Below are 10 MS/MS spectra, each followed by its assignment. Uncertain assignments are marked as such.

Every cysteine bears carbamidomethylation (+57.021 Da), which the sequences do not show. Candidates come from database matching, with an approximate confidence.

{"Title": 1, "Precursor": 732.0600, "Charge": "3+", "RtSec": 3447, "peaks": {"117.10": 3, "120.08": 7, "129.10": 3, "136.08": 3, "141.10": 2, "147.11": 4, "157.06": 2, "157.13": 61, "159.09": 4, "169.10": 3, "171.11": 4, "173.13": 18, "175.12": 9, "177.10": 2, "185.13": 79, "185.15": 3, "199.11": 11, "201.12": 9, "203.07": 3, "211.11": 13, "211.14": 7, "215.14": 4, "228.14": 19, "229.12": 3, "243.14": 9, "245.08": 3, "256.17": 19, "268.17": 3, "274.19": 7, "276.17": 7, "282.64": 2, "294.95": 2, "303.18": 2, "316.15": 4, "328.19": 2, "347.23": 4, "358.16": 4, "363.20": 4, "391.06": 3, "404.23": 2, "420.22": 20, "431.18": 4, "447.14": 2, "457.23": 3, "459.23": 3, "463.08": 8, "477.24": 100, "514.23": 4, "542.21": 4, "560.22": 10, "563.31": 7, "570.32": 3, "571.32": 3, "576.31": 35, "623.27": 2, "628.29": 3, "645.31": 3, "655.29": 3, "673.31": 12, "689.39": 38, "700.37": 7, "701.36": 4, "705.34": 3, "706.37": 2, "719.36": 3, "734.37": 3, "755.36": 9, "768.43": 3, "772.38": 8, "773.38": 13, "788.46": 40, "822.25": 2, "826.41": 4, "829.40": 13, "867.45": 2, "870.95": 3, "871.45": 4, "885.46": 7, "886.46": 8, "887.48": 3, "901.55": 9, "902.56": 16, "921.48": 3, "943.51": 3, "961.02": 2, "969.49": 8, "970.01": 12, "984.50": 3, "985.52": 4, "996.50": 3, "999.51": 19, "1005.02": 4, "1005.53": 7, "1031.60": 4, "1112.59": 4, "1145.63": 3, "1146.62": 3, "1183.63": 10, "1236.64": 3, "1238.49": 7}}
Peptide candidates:
#1 (ac)-DAKLDKSQIHDIVLVGGSTR 0.90
Chemical formula: C94H160N28O32 | Calculated monoisotopic mass: 2193.1753 Da | Backbone bonds with an ion: 9 of 19
Marked peaks: 175.12 y1; 276.17 y2; 363.20 y3; 420.22 y4; 477.24 y5; 576.31 y6; 689.39 y7; 788.46 y8; 901.55 y9; 459.23 y5-18; 328.19 internal DIV
Apparently also in the isolation window: ALAPTWEQLALGLEHSETVK, 3+, precursor 731.72. Ions: 147.11 y1; 185.13 b2; 256.17 b3; 347.23 y3; 563.31 y5; 700.37 y6; 829.40 y7; 999.51 y9; 1183.63 y11

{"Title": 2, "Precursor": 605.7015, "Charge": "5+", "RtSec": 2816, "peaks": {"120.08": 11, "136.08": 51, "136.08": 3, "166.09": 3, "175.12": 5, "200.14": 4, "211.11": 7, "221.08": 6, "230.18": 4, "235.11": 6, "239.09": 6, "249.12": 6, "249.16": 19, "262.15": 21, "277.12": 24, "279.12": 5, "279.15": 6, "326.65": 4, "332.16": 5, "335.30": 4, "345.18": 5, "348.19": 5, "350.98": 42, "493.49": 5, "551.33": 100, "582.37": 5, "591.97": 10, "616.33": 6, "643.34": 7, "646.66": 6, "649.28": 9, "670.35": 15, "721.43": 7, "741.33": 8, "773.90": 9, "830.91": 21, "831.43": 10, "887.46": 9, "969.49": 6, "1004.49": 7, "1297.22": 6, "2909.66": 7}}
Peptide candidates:
#1 AYHNSPAYLAYINAKSRAEAALEEESR 0.90
Chemical formula: C132H202N38O44 | Calculated monoisotopic mass: 3023.4737 Da | Backbone bonds with an ion: 8 of 26
Marked peaks: 175.12 y1; 262.15 y2; 649.28 y5; 773.90 y14(2+); 830.91 y15(2+); 887.46 y16(2+); 591.97 y16(3+); 235.11 b2; 741.33 b7; 326.65 b6-18(2+); 332.16 internal PAY; 348.19 internal AYL; 136.08 immonium Y

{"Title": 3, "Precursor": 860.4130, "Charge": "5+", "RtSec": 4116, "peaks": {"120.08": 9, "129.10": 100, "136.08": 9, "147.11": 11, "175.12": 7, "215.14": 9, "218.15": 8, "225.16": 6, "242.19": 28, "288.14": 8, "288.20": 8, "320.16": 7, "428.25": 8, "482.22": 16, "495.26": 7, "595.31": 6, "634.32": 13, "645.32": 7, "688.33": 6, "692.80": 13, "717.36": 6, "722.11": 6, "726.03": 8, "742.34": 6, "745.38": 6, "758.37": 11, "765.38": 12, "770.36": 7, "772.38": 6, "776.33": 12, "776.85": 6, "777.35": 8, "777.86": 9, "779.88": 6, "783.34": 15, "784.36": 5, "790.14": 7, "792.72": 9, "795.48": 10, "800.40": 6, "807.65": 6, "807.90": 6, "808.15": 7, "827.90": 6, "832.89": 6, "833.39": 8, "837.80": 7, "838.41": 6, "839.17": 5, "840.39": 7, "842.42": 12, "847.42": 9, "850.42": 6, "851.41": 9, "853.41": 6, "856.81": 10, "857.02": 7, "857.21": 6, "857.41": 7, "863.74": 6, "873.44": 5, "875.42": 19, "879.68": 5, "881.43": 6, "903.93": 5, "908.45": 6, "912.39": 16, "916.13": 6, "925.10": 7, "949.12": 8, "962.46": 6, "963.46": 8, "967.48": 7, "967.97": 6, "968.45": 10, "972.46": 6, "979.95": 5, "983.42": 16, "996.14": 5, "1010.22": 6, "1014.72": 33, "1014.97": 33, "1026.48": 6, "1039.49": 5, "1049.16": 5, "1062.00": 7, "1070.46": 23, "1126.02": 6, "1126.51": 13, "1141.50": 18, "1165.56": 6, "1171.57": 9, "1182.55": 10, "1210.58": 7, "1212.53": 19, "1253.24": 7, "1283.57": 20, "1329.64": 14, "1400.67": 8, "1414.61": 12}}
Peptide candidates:
#1 LKGELESSDQVREHTSHLEAELEKHMAAASAECQNYAK isolated at M+1 0.90
Chemical formula: C179H286N54O65S2 | Calculated monoisotopic mass: 4296.0175 Da | Backbone bonds with an ion: 19 of 37
Marked peaks: 147.11 y1; 218.15 y2; 495.26 y4; 783.34 y6; 912.39 y7; 983.42 y8; 1070.46 y9; 1141.50 y10; 1212.53 y11; 1283.57 y12; 1414.61 y13; 776.33 y14(2+); 840.39 y15(2+); 1126.02 y20(2+); 1182.55 y21(2+); 242.19 b2; 428.25 b4; 967.48 b17(2+); 645.32 b17(3+); 726.03 b19(3+); 792.72 b21(3+); 873.44 b23(3+); 916.13 b24(3+); 129.10 y1-18; 225.16 b2-17; 856.81 parent-17(5+); 136.08 immonium Y; 1126.51 y20(2+) 13C

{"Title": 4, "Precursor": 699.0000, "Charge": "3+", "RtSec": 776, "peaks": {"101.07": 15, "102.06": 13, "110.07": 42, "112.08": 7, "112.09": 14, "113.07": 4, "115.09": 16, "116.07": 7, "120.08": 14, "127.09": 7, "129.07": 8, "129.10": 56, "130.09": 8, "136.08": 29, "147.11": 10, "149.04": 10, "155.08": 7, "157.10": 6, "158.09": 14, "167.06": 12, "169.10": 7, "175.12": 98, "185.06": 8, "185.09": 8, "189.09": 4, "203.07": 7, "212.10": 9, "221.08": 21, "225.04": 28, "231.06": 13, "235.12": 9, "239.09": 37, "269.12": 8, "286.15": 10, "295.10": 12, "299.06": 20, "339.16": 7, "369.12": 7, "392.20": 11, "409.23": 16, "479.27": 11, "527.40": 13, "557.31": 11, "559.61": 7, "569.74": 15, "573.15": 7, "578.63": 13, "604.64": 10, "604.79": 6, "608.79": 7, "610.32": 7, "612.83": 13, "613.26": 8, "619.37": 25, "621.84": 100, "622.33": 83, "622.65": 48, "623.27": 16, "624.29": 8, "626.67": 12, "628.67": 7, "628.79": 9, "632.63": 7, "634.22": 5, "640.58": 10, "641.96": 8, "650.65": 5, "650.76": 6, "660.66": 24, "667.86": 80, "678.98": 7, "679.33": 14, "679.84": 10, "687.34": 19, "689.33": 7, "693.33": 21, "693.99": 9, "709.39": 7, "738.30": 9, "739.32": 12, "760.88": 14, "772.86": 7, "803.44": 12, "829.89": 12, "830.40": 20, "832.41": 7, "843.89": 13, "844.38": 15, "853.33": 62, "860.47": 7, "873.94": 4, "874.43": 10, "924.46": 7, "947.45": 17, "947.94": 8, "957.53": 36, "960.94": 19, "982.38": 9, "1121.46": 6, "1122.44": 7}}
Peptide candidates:
#1 DDTSRYDERPGPSPLPHR 0.90
Chemical formula: C88H135N29O31 | Calculated monoisotopic mass: 2093.9879 Da | Backbone bonds with an ion: 12 of 17
Marked peaks: 175.12 y1; 409.23 y3; 619.37 y5; 803.44 y7; 860.47 y8; 957.53 y9; 479.27 y9(2+); 557.31 y10(2+); 621.84 y11(2+); 760.88 y13(2+); 660.66 y17(3+); 231.06 b2; 738.30 b6; 853.33 b7; 982.38 b8; 569.74 b9(2+); 843.89 b15(2+); 960.94 b17(2+); 158.09 y1-17; 392.20 y3-17; 612.83 y11-18(2+); 873.94 y15-17(2+); 924.46 y16-17(2+); 203.07 a2; 693.33 parent-17(3+); 339.16 internal PGPS; 102.06 immonium E; 110.07 immonium H; 112.09 immonium R-17; 136.08 immonium Y

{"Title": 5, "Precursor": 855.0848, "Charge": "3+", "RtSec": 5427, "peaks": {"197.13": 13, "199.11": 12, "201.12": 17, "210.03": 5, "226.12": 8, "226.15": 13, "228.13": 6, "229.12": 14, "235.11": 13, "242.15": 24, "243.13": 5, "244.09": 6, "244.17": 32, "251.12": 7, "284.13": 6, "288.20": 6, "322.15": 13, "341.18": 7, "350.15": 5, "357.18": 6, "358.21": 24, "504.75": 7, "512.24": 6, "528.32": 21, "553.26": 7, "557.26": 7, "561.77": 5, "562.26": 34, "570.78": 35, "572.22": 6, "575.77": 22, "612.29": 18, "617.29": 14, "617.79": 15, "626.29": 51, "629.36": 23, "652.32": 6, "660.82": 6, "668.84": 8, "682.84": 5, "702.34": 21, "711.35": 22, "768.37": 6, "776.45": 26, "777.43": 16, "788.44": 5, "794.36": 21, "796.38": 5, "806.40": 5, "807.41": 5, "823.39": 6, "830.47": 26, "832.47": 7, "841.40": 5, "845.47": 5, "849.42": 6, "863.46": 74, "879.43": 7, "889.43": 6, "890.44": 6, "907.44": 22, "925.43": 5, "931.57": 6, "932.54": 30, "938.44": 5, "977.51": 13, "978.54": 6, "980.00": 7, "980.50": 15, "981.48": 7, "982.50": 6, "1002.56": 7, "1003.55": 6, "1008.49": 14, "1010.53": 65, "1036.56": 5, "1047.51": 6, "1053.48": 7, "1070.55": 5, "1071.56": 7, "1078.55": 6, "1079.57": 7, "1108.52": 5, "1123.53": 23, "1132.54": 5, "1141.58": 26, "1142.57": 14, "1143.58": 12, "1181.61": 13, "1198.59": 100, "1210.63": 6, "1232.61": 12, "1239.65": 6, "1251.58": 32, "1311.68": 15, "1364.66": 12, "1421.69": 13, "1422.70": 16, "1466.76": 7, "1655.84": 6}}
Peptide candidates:
#1 TPGTWNHITDQIGMFSFTGLNPK isolated at M+1 0.90
Chemical formula: C116H172N30O34S | Calculated monoisotopic mass: 2561.2373 Da | Backbone bonds with an ion: 15 of 22
Marked peaks: 244.17 y2; 358.21 y3; 528.32 y5; 629.36 y6; 863.46 y8; 1010.53 y9; 1141.58 y10; 1198.59 y11; 1311.68 y12; 1655.84 y15; 199.11 b2; 357.18 b4; 794.36 b7; 907.44 b8; 1008.49 b9; 504.75 b9(2+); 1123.53 b10; 562.26 b10(2+); 1251.58 b11; 626.29 b11(2+); 1364.66 b12; 682.84 b12(2+); 1421.69 b13; 711.35 b13(2+); 226.15 y2-18; 341.18 y3-17; 845.47 y8-18; 1422.70 y13-17; 889.43 b8-18; 553.26 b10-18(2+); 617.29 b11-18(2+); 617.79 b11-17(2+); 702.34 b13-18(2+); 768.37 b14-17(2+); 841.40 b15-18(2+); 228.13 a3; 980.50 a9; 235.11 internal FS; 242.15 internal QI; 244.09 internal DQ; 890.44 b8-18 13C

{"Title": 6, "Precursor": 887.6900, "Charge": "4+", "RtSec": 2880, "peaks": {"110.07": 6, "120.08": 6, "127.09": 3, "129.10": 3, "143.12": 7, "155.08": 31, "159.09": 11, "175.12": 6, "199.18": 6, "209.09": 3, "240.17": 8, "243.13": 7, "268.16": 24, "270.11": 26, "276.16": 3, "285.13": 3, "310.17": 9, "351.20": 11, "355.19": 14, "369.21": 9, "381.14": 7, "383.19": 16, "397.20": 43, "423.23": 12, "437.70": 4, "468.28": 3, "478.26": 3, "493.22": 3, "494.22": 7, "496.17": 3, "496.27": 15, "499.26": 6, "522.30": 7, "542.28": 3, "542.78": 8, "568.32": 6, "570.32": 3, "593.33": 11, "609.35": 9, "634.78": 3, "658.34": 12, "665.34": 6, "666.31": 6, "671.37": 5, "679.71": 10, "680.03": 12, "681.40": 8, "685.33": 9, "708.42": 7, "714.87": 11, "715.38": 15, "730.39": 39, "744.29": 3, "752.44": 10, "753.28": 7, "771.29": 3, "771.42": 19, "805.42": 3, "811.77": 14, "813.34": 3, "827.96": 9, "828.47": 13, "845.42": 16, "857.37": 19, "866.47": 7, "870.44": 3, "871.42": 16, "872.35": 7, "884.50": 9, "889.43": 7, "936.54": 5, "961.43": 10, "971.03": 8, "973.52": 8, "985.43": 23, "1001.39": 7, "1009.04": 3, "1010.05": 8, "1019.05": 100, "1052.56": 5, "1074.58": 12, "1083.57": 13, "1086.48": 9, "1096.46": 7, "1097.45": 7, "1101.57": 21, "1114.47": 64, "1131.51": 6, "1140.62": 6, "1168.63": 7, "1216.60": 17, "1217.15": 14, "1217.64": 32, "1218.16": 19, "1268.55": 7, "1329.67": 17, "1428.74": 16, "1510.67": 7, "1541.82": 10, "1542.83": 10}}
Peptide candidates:
#1 ITFHGEGDQEPGLEPGDIIIVLDQKDHAVFTR isolated at M+1 0.90
Chemical formula: C158H244N42O51 | Calculated monoisotopic mass: 3545.7791 Da | Backbone bonds with an ion: 24 of 31
Marked peaks: 175.12 y1; 276.16 y2; 423.23 y3; 522.30 y4; 593.33 y5; 730.39 y6; 845.42 y7; 973.52 y8; 1101.57 y9; 1216.60 y10; 1329.67 y11; 665.34 y11(2+); 1428.74 y12; 714.87 y12(2+); 1541.82 y13; 771.42 y13(2+); 827.96 y14(2+); 884.50 y15(2+); 1019.05 y18(2+); 679.71 y18(3+); 1083.57 y19(2+); 1168.63 y21(2+); 1217.15 y22(2+); 811.77 y22(3+); 499.26 b4; 685.33 b6; 857.37 b8; 985.43 b9; 493.22 b9(2+); 1114.47 b10; 1268.55 b12; 634.78 b12(2+); 1510.67 b14; 478.26 y8-18(2+); 542.28 y9-18(2+); 542.78 y9-17(2+); 1010.05 y18-18(2+); 1074.58 y19-18(2+); 1096.46 b10-18; 1097.45 b10-17; 1086.48 a10; 127.09 internal PG-28; 155.08 internal PG; 243.13 internal LE; 268.16 internal PGL; 270.11 internal PGD; 285.13 internal FH; 383.19 internal PGDI; 397.20 internal EPGL; 496.27 internal PGDII; 609.35 internal PGDIII; 110.07 immonium H; 120.08 immonium F; 715.38 y12(2+) 13C; 828.47 y14(2+) 13C; 1542.83 y13 13C

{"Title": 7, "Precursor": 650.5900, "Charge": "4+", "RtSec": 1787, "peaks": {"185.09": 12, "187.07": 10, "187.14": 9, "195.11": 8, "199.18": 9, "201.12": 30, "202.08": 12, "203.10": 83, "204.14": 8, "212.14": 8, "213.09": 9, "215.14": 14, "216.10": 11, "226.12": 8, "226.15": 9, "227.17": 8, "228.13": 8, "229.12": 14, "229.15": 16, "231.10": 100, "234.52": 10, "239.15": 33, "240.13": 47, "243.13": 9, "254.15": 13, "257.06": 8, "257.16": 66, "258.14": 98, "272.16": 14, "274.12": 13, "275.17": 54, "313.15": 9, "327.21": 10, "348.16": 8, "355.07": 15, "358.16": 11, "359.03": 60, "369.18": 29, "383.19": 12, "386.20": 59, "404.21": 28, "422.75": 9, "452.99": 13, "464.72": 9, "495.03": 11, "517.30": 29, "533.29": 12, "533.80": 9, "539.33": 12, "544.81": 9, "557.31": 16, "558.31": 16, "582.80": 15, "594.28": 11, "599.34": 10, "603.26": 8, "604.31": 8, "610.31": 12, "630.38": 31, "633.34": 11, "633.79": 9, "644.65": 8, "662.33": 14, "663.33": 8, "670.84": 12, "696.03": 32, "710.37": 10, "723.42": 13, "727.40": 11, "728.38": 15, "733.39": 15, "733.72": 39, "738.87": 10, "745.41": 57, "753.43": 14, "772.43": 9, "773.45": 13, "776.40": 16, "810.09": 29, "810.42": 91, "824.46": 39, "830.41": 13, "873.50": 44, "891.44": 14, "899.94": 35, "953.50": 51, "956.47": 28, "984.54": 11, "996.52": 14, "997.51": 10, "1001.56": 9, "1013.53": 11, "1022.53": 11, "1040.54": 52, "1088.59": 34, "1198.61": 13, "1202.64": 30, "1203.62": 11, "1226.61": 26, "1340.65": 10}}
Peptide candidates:
#1 AVTELGRPVAESWN(deam)SQKDLLEQK 0.98
Chemical formula: C113H183N31O39 | Calculated monoisotopic mass: 2598.3289 Da | Backbone bonds with an ion: 16 of 22
Marked peaks: 275.17 y2; 404.21 y3; 517.30 y4; 630.38 y5; 745.41 y6; 873.50 y7; 1001.56 y8; 1088.59 y9; 544.81 y9(2+); 1203.62 y10; 738.87 y12(2+); 696.03 y18(3+); 733.72 y19(3+); 582.80 y20(4+); 810.42 y21(3+); 272.16 b3; 727.40 b7; 824.46 b8; 257.16 y2-18; 258.14 y2-17; 386.20 y3-18; 728.38 y6-17; 984.54 y8-17; 830.41 y14-17(2+); 254.15 b3-18; 383.19 b4-18; 327.21 internal LGR

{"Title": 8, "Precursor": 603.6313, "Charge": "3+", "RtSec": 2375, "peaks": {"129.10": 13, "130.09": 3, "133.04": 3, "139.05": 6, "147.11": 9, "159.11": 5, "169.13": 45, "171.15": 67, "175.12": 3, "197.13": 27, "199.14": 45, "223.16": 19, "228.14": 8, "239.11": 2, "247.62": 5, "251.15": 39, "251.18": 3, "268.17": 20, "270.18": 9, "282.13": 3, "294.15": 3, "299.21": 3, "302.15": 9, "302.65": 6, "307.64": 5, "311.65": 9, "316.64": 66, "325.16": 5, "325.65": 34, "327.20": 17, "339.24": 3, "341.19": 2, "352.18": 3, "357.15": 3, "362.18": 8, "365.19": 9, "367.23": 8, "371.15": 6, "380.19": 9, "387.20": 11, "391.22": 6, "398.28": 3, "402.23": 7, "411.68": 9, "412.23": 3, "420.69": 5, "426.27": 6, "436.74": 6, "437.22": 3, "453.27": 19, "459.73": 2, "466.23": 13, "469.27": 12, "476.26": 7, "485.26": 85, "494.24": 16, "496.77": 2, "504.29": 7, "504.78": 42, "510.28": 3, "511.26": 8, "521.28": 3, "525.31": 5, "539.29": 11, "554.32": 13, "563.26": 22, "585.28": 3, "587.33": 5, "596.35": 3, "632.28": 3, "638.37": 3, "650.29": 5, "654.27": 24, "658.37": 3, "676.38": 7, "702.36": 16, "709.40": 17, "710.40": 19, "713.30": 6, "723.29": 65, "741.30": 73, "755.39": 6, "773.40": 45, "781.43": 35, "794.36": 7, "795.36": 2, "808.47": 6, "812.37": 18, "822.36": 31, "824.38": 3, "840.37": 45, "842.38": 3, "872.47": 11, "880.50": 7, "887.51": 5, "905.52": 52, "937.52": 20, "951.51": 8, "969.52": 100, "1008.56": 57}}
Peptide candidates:
#1 HLEGGCSVPVAVHTAM(ox)K 0.99
Chemical formula: C76H125N23O24S2 | Calculated monoisotopic mass: 1807.8709 Da | Backbone bonds with an ion: 15 of 16
Marked peaks: 147.11 y1; 294.15 y2; 365.19 y3; 466.23 y4; 302.15 y5(2+); 702.36 y6; 773.40 y7; 387.20 y7(2+); 872.47 y8; 436.74 y8(2+); 969.52 y9; 485.26 y9(2+); 251.15 b2; 380.19 b3; 437.22 b4; 494.24 b5; 247.62 b5(2+); 654.27 b6; 741.30 b7; 371.15 b7(2+); 840.37 b8; 420.69 b8(2+); 129.10 y1-18; 130.09 y1-17; 402.23 y4-64; 539.29 y5-64; 585.28 y5-18; 638.37 y6-64; 709.40 y7-64; 755.39 y7-18; 808.47 y8-64; 905.52 y9-64; 951.51 y9-18; 453.27 y9-64(2+); 476.26 y9-18(2+); 362.18 b3-18; 723.29 b7-18; 822.36 b8-18; 411.68 b8-18(2+); 223.16 a2; 713.30 a7; 812.37 a8; 169.13 internal VP-28; 197.13 internal VP; 239.11 internal HT; 268.17 internal PVA; 270.18 internal VAV; 367.23 internal VPVA; 504.29 internal PVAVH; 133.04 immonium C(cam)

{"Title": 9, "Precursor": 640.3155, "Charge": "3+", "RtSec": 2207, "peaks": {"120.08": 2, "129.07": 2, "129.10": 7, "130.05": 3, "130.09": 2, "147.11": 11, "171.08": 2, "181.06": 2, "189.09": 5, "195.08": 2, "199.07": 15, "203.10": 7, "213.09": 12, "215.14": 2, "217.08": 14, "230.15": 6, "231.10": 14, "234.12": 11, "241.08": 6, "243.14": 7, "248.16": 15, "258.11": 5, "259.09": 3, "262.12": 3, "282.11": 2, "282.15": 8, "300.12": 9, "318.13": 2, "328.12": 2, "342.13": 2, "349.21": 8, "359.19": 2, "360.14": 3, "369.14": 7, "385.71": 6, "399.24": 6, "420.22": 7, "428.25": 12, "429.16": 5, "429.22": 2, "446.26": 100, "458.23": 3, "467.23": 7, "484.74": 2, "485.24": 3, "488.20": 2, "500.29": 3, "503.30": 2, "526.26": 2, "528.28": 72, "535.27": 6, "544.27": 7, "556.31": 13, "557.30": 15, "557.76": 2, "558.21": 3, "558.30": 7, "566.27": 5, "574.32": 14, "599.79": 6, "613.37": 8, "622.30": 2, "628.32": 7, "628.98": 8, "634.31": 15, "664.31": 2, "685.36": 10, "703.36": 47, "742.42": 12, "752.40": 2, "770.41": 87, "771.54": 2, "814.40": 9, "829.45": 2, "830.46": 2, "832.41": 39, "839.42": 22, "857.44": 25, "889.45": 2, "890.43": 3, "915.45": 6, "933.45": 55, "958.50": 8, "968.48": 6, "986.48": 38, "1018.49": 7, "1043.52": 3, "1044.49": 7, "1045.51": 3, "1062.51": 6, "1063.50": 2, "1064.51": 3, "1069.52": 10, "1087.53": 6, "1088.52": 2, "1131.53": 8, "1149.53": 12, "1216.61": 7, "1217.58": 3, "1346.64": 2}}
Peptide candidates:
#1 RELEIESQ(deam)TEEQPTTK 0.99
Chemical formula: C79H131N21O34 | Calculated monoisotopic mass: 1917.9167 Da | Backbone bonds with an ion: 12 of 15
Marked peaks: 147.11 y1; 248.16 y2; 349.21 y3; 446.26 y4; 574.32 y5; 703.36 y6; 832.41 y7; 933.45 y8; 467.23 y8(2+); 1149.53 y10; 399.24 b3; 528.28 b4; 770.41 b6; 385.71 b6(2+); 857.44 b7; 429.22 b7(2+); 986.48 b8; 1087.53 b9; 544.27 b9(2+); 129.10 y1-18; 130.09 y1-17; 230.15 y2-18; 428.25 y4-18; 556.31 y5-18; 557.30 y5-17; 685.36 y6-18; 814.40 y7-18; 915.45 y8-18; 458.23 y8-18(2+); 1044.49 y9-18; 1131.53 y10-18; 566.27 y10-18(2+); 752.40 b6-18; 839.42 b7-18; 420.22 b7-18(2+); 968.48 b8-18; 484.74 b8-18(2+); 1069.52 b9-18; 535.27 b9-18(2+); 599.79 b10-18(2+); 664.31 b11-18(2+); 500.29 a4; 742.42 a6; 829.45 a7; 634.31 parent-18(3+); 189.09 internal ES-28; 199.07 internal ES-18; 203.10 internal TT; 213.09 internal Q(deam)T-18; 215.14 internal EL-28; 217.08 internal ES; 231.10 internal Q(deam)T; 241.08 internal EE-18; 243.14 internal EL; 258.11 internal EQ; 259.09 internal EE; 300.12 internal SQ(deam)T-18; 318.13 internal SQ(deam)T; 342.13 internal Q(deam)TE-18; 360.14 internal Q(deam)TE; 488.20 internal TEEQ

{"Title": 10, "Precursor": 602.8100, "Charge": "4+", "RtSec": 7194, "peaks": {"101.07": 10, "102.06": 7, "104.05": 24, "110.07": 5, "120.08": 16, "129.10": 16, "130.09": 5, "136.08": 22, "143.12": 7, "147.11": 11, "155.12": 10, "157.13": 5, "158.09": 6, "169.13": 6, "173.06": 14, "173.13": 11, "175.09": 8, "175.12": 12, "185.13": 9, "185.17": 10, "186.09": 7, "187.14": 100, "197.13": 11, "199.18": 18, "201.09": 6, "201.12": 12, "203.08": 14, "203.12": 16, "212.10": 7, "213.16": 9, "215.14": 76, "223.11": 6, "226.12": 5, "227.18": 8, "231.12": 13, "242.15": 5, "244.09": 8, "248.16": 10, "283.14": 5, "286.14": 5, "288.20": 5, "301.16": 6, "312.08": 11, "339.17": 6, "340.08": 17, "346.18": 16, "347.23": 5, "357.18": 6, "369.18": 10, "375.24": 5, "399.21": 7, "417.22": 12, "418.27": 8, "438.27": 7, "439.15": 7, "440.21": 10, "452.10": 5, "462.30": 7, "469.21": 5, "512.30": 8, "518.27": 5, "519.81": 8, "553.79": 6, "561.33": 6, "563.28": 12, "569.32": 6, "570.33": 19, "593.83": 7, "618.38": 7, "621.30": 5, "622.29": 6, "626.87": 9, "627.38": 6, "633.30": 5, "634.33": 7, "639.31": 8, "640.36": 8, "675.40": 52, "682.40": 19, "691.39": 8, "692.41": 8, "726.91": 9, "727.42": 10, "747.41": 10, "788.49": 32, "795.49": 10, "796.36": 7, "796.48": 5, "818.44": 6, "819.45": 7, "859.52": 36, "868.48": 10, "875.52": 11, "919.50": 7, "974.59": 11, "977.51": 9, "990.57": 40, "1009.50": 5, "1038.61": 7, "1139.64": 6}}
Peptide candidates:
#1 QDLPNAMN(deam)AAEITDKLGLHSLR 0.55
#2 QDLPNAMNAAEITDKLGLHSLR isolated at M+1 0.35
#3 QDLPN(deam)AMNAAEITDKLGLHSLR 0.05
Marked peaks for the leading candidate: 175.12 y1; 288.20 y2; 375.24 y3; 512.30 y4; 682.40 y6; 795.49 y7; 462.30 y8(2+); 1038.61 y9; 519.81 y9(2+); 1139.64 y10; 570.33 y10(2+); 626.87 y11(2+); 691.39 y12(2+); 726.91 y13(2+); 244.09 b2; 357.18 b3; 639.31 b6; 158.09 y1-17; 561.33 y10-18(2+); 339.17 b3-18; 621.30 b6-18; 622.29 b6-17; 101.07 a1; 102.06 immonium E; 104.05 immonium M; 110.07 immonium H; 727.42 y13(2+) 13C

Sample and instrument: Organism of origin: Homo sapiens. Protein digestion was performed with trypsin. Fragmentation used: HCD.